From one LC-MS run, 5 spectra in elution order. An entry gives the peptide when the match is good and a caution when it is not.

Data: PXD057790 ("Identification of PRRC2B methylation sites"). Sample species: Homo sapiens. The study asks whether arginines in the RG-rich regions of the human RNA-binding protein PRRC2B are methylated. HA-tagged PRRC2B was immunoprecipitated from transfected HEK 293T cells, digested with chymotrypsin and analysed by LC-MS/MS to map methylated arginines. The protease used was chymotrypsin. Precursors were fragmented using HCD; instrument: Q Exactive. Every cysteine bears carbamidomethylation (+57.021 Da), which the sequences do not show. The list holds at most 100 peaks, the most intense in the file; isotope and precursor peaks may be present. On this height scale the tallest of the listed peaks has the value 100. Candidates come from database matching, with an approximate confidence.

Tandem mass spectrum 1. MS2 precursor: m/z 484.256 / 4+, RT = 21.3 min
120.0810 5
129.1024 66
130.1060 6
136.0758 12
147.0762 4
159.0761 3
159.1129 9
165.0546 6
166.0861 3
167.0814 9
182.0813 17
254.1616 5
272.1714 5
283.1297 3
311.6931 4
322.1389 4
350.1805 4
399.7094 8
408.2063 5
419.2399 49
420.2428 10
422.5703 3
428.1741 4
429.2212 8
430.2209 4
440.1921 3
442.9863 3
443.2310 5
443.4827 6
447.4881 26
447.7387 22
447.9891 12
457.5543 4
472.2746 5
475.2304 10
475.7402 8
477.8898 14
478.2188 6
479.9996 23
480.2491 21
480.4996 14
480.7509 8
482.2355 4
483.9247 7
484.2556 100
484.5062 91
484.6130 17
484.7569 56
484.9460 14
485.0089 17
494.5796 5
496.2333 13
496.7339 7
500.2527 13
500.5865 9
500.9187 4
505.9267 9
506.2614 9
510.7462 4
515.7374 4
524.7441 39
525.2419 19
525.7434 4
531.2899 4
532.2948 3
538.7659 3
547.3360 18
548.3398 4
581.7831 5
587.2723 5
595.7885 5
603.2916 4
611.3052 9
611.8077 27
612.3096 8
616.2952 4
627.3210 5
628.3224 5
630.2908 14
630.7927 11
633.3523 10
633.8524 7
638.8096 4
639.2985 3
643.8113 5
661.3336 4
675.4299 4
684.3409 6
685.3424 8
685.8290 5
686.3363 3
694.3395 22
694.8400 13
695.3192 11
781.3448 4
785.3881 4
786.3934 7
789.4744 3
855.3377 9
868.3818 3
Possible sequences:
1. GRGR[Methyl]EEYEGPNKKPRF | toss-up
2. GR[Methyl]GREEYEGPNKKPRF | toss-up
The fragments leave the site open.
Measured neutral mass: 1932.995 Da
Fragment ions under the best match:
  120.0810 imm. F
  136.0758 imm. Y
  166.0861 y1
  350.1805 b6^2
  419.2399 y3
  420.2428 y3 isotope
  472.2746 y8^2
  479.9996 prec-17^4
  480.2491 prec-17^4 isotope
  480.4996 prec-17^4 2nd isotope
  480.7509 prec-17^4 3rd isotope
  484.2556 prec^4
  484.5062 prec^4 isotope
  484.7569 prec^4 2nd isotope
  485.0089 prec^4 3rd isotope
  496.2333 b8^2
  496.7339 b8^2 isotope
  505.9267 b13^3
  506.2614 b13^3 isotope
  515.7374 b9-18^2
  524.7441 b9^2
  525.2419 b9^2 isotope
  525.7434 b9^2 2nd isotope
  547.3360 y4
  548.3398 y4 isotope
  630.2908 b11^2
  630.7927 b11^2 isotope
  675.4299 y5
  685.8290 b12-17^2
  686.3363 b12-17^2 isotope
  694.3395 b12^2
  694.8400 b12^2 isotope
  789.4744 y6

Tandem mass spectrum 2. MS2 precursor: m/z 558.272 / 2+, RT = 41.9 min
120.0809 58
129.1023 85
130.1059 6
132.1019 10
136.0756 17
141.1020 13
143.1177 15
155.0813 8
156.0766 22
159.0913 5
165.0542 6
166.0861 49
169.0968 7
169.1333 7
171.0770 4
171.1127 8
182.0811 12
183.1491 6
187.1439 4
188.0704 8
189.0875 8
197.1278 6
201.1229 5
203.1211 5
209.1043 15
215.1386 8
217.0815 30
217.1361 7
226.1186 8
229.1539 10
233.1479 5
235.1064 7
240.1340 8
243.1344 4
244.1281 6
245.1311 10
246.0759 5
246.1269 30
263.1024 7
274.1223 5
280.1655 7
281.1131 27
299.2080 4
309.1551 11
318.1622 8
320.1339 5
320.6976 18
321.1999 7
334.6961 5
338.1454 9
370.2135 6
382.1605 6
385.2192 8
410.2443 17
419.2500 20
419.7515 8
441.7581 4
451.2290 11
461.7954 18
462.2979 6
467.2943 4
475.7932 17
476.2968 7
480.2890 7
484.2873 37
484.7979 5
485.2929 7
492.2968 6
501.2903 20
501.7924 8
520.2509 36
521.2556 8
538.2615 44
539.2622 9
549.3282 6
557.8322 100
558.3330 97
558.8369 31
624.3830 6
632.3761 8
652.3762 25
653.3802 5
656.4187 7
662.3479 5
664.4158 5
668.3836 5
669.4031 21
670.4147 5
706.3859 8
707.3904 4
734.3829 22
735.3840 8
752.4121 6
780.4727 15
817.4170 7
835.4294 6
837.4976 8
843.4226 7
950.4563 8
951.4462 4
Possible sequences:
1. HAELSPVTDF | near certain
Matched intensity: 26% | Protein match: Splicing factor U2AF 35 kDa subunit (U2AF1, Q01081) | Measured neutral mass: 1114.529 Da
Fragment ions:
  120.0809 imm. F
  166.0861 y1
  209.1043 b2
  263.1024 y2-18
  281.1131 y2
  309.1551 b6-18^2
  318.1622 b6^2
  320.1339 b3-18
  338.1454 b3
  382.1605 y3
  451.2290 b4
  520.2509 b5-18
  521.2556 b5-18 isotope
  538.2615 b5
  539.2622 b5 isotope
  706.3859 a7
  707.3904 a7 isotope
  734.3829 b7
  735.3840 b7 isotope
  817.4170 b8-18
  835.4294 b8
  950.4563 b9

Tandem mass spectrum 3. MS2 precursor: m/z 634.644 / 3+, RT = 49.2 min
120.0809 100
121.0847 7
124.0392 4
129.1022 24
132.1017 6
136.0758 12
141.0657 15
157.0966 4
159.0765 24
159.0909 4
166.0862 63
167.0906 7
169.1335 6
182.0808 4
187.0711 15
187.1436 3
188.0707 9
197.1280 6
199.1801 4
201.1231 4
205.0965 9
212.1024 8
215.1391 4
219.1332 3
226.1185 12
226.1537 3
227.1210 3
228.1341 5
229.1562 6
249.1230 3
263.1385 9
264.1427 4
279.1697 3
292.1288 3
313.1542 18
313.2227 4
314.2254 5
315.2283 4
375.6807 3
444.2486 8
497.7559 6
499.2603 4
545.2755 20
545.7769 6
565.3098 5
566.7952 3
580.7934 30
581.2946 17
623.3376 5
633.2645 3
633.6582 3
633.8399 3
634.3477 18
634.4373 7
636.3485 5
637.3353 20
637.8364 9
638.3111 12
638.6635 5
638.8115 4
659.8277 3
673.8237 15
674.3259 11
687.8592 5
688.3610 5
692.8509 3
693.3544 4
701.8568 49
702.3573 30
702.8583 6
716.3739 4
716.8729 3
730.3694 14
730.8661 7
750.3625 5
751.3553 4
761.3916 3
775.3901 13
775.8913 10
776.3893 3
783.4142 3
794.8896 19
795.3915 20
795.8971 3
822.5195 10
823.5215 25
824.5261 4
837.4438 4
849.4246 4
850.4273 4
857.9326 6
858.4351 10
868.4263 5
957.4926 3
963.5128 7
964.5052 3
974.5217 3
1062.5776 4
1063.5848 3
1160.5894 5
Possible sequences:
1. GEPVNLREQHDALEFF at M+1 | very likely
Matched intensity: 45% | Measured neutral mass: 1900.910 Da (M+1 peak)
Fragment ions:
  120.0809 imm. F
  121.0847 imm. F isotope
  159.0765 a2
  166.0862 y1
  167.0906 y1 isotope
  169.1335 internal-PV-28
  187.0711 b2
  197.1280 internal-PV
  228.1341 internal-NL
  313.1542 y2
  580.7934 b10^2
  581.2946 b10^2 isotope
  638.3111 b11^2
  638.8115 b11^2 isotope
  673.8237 b12^2
  674.3259 b12^2 isotope
  730.3694 b13^2
  730.8661 b13^2 isotope
  751.3553 y12-17^2
  794.8896 b14^2
  795.3915 b14^2 isotope
  795.8971 b14^2 2nd isotope
  849.4246 y14-17^2
  857.9326 y14^2
  858.4351 y14^2 isotope
  868.4263 b15^2
  1160.5894 b10

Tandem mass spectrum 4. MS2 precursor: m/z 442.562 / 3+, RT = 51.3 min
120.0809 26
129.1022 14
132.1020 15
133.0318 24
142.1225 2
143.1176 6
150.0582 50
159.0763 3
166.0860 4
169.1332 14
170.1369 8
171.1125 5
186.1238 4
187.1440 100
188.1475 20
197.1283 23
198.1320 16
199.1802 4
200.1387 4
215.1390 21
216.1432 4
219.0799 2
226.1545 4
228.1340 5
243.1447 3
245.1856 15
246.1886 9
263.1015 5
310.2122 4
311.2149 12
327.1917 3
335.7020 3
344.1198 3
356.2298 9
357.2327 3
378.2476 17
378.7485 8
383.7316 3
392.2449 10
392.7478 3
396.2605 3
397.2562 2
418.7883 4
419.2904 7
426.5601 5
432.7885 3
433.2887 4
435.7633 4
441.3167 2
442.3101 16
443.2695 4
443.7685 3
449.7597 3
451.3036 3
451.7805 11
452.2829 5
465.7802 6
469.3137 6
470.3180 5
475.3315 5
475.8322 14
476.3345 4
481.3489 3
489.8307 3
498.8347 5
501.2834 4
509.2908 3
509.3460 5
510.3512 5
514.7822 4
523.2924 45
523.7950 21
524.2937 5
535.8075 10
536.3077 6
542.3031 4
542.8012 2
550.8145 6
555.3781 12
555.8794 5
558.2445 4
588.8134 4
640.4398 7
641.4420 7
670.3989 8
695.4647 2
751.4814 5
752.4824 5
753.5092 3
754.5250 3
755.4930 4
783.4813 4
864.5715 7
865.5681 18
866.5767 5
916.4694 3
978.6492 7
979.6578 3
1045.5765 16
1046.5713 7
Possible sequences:
1. TGKRLNIFDMM | near certain
Matched intensity: 25% | Protein match: Small ribosomal subunit protein mS31 (MRPS31, Q92665) | Measured neutral mass: 1324.664 Da
Fragment ions:
  120.0809 imm. F
  150.0582 y1
  159.0763 b2
  327.1917 b6-17^2
  335.7020 b6^2
  383.7316 b7-17^2
  392.2449 b7^2
  392.7478 b7^2 isotope
  465.7802 b8^2
  514.7822 b9-17^2
  523.2924 b9^2
  523.7950 b9^2 isotope
  524.2937 b9^2 2nd isotope
  588.8134 b10^2
  670.3989 b6
  755.4930 a7
  783.4813 b7
  1045.5765 b9
  1046.5713 b9 isotope

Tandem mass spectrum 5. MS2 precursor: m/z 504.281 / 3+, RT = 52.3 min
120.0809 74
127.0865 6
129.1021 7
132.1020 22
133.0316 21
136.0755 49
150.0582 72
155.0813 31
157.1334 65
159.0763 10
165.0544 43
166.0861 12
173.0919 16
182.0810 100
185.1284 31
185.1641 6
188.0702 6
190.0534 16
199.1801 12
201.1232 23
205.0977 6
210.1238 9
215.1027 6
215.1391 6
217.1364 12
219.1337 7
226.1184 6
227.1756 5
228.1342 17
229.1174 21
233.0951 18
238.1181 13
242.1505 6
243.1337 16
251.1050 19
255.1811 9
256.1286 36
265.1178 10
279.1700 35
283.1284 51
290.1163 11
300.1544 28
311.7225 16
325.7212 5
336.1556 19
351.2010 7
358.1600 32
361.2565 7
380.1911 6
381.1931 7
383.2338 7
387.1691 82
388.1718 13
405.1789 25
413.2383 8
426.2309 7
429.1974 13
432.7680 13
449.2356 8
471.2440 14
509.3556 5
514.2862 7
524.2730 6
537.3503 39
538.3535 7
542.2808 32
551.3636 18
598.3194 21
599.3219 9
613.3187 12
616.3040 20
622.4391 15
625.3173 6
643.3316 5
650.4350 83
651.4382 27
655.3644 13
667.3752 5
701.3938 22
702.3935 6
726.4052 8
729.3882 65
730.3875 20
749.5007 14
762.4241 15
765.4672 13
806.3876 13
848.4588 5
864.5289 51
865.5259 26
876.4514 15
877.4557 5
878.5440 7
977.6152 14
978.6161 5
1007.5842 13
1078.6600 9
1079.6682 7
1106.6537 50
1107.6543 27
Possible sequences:
1. VPRAILVDLEPGTM | near certain
Matched intensity: 37% | Measured neutral mass: 1509.821 Da
Fragment ions:
  150.0582 y1
  233.0951 y2-18
  238.1181 internal-PGT-18
  251.1050 y2
  256.1286 internal-PGT
  290.1163 y3-18
  325.7212 b6^2
  358.1600 internal-DLE
  387.1691 y4-18
  388.1718 y4-18 isotope
  405.1789 y4
  432.7680 b8^2
  509.3556 a5
  537.3503 b5
  538.3535 b5 isotope
  551.3636 internal-PRAIL
  622.4391 a6
  650.4350 b6
  651.4382 b6 isotope
  749.5007 b7
  864.5289 b8
  865.5259 b8 isotope
  977.6152 b9
  978.6161 b9 isotope
  1078.6600 a10
  1079.6682 a10 isotope
  1106.6537 b10
  1107.6543 b10 isotope